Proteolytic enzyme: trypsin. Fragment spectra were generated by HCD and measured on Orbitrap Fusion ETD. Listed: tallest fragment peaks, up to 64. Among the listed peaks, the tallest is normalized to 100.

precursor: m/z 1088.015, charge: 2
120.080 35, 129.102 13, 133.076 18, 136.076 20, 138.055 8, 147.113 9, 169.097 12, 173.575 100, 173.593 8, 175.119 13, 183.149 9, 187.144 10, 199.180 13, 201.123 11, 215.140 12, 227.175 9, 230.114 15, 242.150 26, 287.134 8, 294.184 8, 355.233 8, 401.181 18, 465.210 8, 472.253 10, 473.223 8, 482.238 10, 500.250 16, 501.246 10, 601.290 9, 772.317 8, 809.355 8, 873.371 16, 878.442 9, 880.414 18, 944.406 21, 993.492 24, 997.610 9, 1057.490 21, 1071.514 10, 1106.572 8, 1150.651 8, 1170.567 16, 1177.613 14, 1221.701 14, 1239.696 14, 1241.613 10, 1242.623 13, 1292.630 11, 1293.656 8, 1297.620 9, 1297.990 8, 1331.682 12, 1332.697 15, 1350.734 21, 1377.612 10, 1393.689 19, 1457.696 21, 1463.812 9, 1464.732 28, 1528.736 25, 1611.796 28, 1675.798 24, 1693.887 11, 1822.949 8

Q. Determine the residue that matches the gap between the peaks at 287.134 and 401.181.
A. The observed gap, 114.047, agrees with the residue mass of asparagine (N), 114.043.

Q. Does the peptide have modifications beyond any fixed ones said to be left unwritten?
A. Yes, the peptide carries oxidation on M16 and methylthio (MMTS) blocking on C18.

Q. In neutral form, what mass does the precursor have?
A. Take the m/z, subtract 1.00728, multiply what remains by 2, and you get 2174.015 Da.

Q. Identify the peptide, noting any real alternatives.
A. {"TQGNVFATDAILATLM[+15.9949]SC[+45.9877]TR": 0.99}

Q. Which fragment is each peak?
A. {"immonium F": 120.08, "y14-CH4SO": 1464.73, "y15-CH4SO": 1611.80, "y14": 1528.74, "y9-CH4SO": 993.49, "y15": 1675.80, "y8": 944.41, "y13": 1457.70, "y9": 1057.49, "y13-CH4SO": 1393.69, "b4": 401.18, "y10": 1170.57, "b5": 500.25, "y7": 873.37, "b2": 230.11, "y11-CH4SO": 1177.61, "y11 13C": 1242.62, "y1": 175.12, "a5": 472.25, "y11": 1241.61, "b5-H2O": 482.24, "b3": 287.13, "y10-CH4SO": 1106.57, "y6": 772.32}